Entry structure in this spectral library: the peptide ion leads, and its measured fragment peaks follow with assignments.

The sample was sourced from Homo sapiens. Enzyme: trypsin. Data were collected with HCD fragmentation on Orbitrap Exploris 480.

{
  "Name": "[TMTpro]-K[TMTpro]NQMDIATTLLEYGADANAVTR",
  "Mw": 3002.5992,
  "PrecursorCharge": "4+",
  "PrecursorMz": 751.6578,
  "mz": [110.072, 120.081, 136.076, 136.080, 155.082, 169.134, 175.119, 185.092, 197.129, 214.155, 215.139, 226.666, 228.135, 230.171, 243.134, 244.093, 275.103, 276.167, 305.215, 325.187, 339.167, 357.178, 360.209, 375.235, 388.289, 409.233, 418.299, 446.273, 451.321, 490.312, 523.287, 531.970, 555.834, 560.316, 594.360, 612.846, 613.305, 613.346, 622.355, 631.352, 669.388, 669.888, 704.907, 705.408, 746.378, 746.509, 746.925, 755.932, 775.443, 788.445, 797.449, 806.454, 817.416, 818.476, 819.479, 862.999, 874.437, 946.536, 947.537, 1037.501, 1166.546, 2115.902, 2386.201, 2469.040],
  "RelativeIntensity": [0.06, 0.12, 0.59, 0.05, 0.06, 0.11, 0.21, 0.06, 0.14, 0.08, 0.05, 0.07, 0.09, 0.16, 0.06, 0.05, 0.06, 0.13, 0.11, 0.29, 0.09, 0.05, 0.07, 0.06, 0.08, 0.09, 0.08, 0.05, 0.18, 0.16, 0.16, 0.09, 0.07, 0.10, 0.08, 0.08, 0.05, 1.00, 0.70, 0.36, 0.09, 0.37, 0.09, 0.45, 0.16, 0.06, 0.22, 0.17, 0.09, 0.18, 0.37, 0.08, 0.14, 0.15, 0.16, 0.05, 0.46, 0.09, 0.11, 0.28, 0.14, 0.05, 0.05, 0.08],
  "annotation": ["", "", "immonium Y", "", "", "", "y1", "", "int TL-H2O", "", "int TL", "", "", "", "int LE", "int GAD", "", "y2", "whole tag", "", "", "", "", "y3", "", "", "", "y4", "", "b3++", "", "", "b4++", "y5", "", "", "", "b5++", "", "y6", "", "b6++", "", "b7++", "y7", "", "b8-H2O++", "b8++", "", "", "b9-H2O++", "b9++", "y8", "", "", "b10++", "y9", "", "", "y10", "y11", "", "", ""]
}
Confidence in the match: 99%

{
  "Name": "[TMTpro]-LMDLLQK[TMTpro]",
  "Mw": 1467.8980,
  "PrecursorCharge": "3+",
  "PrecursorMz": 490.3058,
  "mz": [110.071, 110.841, 111.245, 120.081, 136.076, 145.065, 175.119, 179.170, 198.149, 198.931, 199.071, 199.921, 200.929, 223.066, 226.164, 230.170, 233.181, 241.082, 241.554, 258.109, 281.187, 295.669, 305.214, 348.257, 367.124, 376.252, 388.288, 390.304, 404.282, 408.260, 418.299, 436.255, 450.318, 451.295, 451.320, 462.301, 472.124, 507.292, 519.292, 533.326, 537.302, 549.340, 562.350, 579.377, 590.328, 592.386, 608.339, 617.247, 652.327, 663.364, 664.365, 664.410, 669.357, 721.424, 749.455, 752.392, 777.451, 780.391, 803.427, 847.454, 891.475, 924.429, 1169.416, 1399.370],
  "RelativeIntensity": [0.04, 0.03, 0.03, 0.21, 0.06, 0.03, 0.10, 0.03, 0.12, 0.06, 0.04, 0.03, 0.12, 0.08, 0.03, 0.10, 0.04, 0.09, 0.03, 0.05, 0.04, 0.04, 0.29, 0.08, 0.09, 0.19, 0.07, 0.06, 0.03, 0.05, 0.30, 0.22, 0.03, 0.04, 0.44, 0.03, 0.71, 0.09, 0.09, 0.03, 0.07, 0.10, 0.17, 0.16, 0.05, 0.03, 0.13, 0.03, 0.20, 0.10, 1.00, 0.06, 0.07, 0.05, 0.07, 0.07, 0.14, 0.09, 0.04, 0.03, 0.04, 0.03, 0.03, 0.03],
  "annotation": ["", "", "", "", "", "", "", "", "", "", "", "", "", "", "y1++", "", "", "", "", "", "", "", "whole tag", "", "", "", "", "a1", "", "", "b1", "", "", "", "y1", "", "", "", "", "", "", "b2", "y2-NH3", "y2", "", "", "", "", "", "", "b3", "", "", "", "a4", "", "b4", "", "", "", "", "", "", ""]
}
Confidence in the match: 98%

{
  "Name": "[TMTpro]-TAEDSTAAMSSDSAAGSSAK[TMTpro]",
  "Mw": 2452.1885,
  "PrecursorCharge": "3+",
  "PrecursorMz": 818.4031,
  "mz": [110.071, 115.087, 143.082, 147.077, 153.066, 157.061, 159.077, 175.071, 175.090, 175.119, 185.056, 203.066, 219.080, 230.170, 233.181, 268.093, 272.088, 272.107, 290.098, 305.215, 343.124, 359.120, 361.188, 388.288, 395.700, 406.262, 428.211, 432.226, 437.217, 446.222, 451.320, 455.227, 458.739, 472.736, 477.299, 481.240, 481.741, 490.746, 522.357, 526.265, 606.341, 609.389, 696.421, 721.368, 735.432, 753.443, 790.389, 808.399, 824.479, 881.453, 891.437, 895.517, 909.448, 952.493, 962.474, 980.485, 982.549, 1050.524, 1051.521, 1182.563, 1462.774, 1478.800, 1479.797, 1480.799],
  "RelativeIntensity": [0.07, 0.06, 0.05, 0.06, 0.15, 0.07, 0.09, 0.10, 0.06, 0.10, 0.07, 0.12, 0.11, 0.21, 0.08, 0.10, 0.17, 0.06, 0.10, 0.18, 0.06, 0.05, 0.13, 0.06, 0.10, 0.18, 0.05, 0.06, 0.72, 0.49, 0.61, 0.11, 0.07, 0.06, 0.21, 0.06, 1.00, 0.25, 0.44, 0.20, 0.34, 0.40, 0.30, 0.52, 0.07, 0.76, 0.21, 0.23, 0.37, 0.06, 0.36, 0.09, 0.39, 0.07, 0.11, 0.57, 0.06, 0.06, 0.81, 0.18, 0.05, 0.07, 0.18, 0.26],
  "annotation": ["", "int AA-CO", "int AA", "int SS-CO", "", "int SS-H2O", "int SA", "int SS", "", "", "int DS-H2O", "int DS", "int MS", "", "", "", "int SSD-H2O", "", "int SSD", "whole tag", "", "", "", "", "", "b1", "", "", "", "", "y1", "", "", "", "b2", "", "", "", "y2", "", "b3", "y3", "y4", "b4", "y5-H2O", "y5", "b5-H2O", "b5", "y6", "a6", "b6-H2O", "y7", "b6", "a7", "b7-H2O", "b7", "y8", "", "b8", "b9", "", "", "", ""]
}
Confidence in the match: 99%

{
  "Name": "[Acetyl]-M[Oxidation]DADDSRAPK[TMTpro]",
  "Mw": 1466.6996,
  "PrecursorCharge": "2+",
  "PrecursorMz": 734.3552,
  "mz": [112.087, 115.087, 122.153, 136.062, 143.567, 175.119, 175.912, 190.053, 200.317, 201.135, 226.667, 230.170, 232.177, 233.180, 241.082, 244.139, 284.123, 289.463, 305.080, 305.215, 323.225, 328.161, 388.288, 415.766, 418.828, 431.775, 451.320, 489.289, 489.790, 515.730, 522.357, 523.800, 548.373, 581.814, 582.321, 619.410, 637.386, 640.050, 665.374, 668.250, 702.358, 702.405, 703.409, 707.425, 785.306, 806.431, 823.455, 828.350, 838.675, 838.744, 971.410, 997.376, 1005.500, 1101.500, 1171.538, 1218.579, 1242.573, 1243.574, 1246.580, 1247.587, 1248.592, 1258.408, 1307.768, 1312.848],
  "RelativeIntensity": [0.22, 0.23, 0.16, 0.22, 0.19, 0.85, 0.19, 0.41, 0.17, 0.16, 0.30, 0.95, 0.17, 0.44, 0.22, 0.17, 0.15, 0.16, 0.23, 0.68, 0.21, 0.16, 0.47, 0.19, 0.16, 0.82, 0.52, 0.24, 0.36, 0.17, 0.43, 0.19, 0.67, 0.24, 0.36, 0.25, 0.23, 0.19, 0.16, 0.16, 1.00, 0.30, 0.32, 0.36, 0.54, 0.17, 0.19, 0.23, 0.17, 0.17, 0.19, 0.19, 0.17, 0.21, 0.18, 0.17, 0.19, 0.69, 0.35, 0.68, 1.00, 0.18, 0.19, 0.46],
  "annotation": ["immonium R-NH3", "", "", "", "", "", "", "b1", "", "", "", "", "", "", "b2-CH4SO", "", "", "", "b2", "whole tag", "", "", "", "", "", "y5++", "y1", "y6++", "", "", "", "", "y2", "", "y8++", "y3", "", "", "", "", "precursor-CH4SO++", "", "", "", "b7-CH4SO", "", "", "", "", "", "", "", "", "", "", "", "", "", "", "", "", "", "", ""]
}
Confidence in the match: 99%

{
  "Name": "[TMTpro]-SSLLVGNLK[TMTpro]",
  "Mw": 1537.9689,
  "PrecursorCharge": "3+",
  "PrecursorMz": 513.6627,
  "mz": [110.071, 115.087, 116.071, 120.081, 136.076, 147.077, 158.093, 159.092, 167.082, 172.072, 175.086, 175.119, 195.113, 199.071, 200.139, 201.124, 226.119, 226.669, 230.170, 233.180, 235.108, 235.118, 240.135, 244.129, 271.140, 274.690, 305.215, 323.225, 341.183, 362.236, 376.252, 388.288, 390.304, 392.246, 406.261, 418.299, 451.320, 452.283, 461.268, 461.304, 463.283, 475.319, 479.279, 520.306, 531.383, 548.373, 562.353, 564.368, 564.405, 574.352, 576.368, 591.380, 592.363, 605.392, 619.374, 661.333, 664.376, 678.449, 704.440, 705.447, 718.444, 735.470, 778.429, 779.431],
  "RelativeIntensity": [0.46, 0.04, 0.04, 1.00, 0.20, 0.03, 0.04, 0.04, 0.03, 0.05, 0.03, 0.14, 0.03, 0.03, 0.04, 0.04, 0.03, 0.05, 0.13, 0.06, 0.08, 0.03, 0.04, 0.07, 0.04, 0.06, 0.25, 0.13, 0.04, 0.05, 0.05, 0.13, 0.03, 0.06, 0.04, 0.09, 0.61, 0.06, 0.05, 0.03, 0.11, 0.09, 0.24, 0.08, 0.04, 0.07, 0.05, 0.17, 0.10, 0.06, 0.03, 0.03, 0.51, 0.03, 0.05, 0.03, 0.04, 0.03, 0.03, 0.35, 0.07, 0.05, 0.10, 0.21],
  "annotation": ["", "", "", "", "", "", "", "", "", "", "", "", "", "", "", "", "", "", "", "", "", "", "", "", "int VGN", "", "whole tag", "", "", "", "", "", "", "b1", "", "", "y1", "", "b2-H2O", "", "", "", "b2", "", "", "", "", "a3", "y2", "b3-H2O", "", "", "b3", "", "", "", "", "y3", "", "b4", "y4-NH3", "y4", "", ""]
}
Confidence in the match: 99%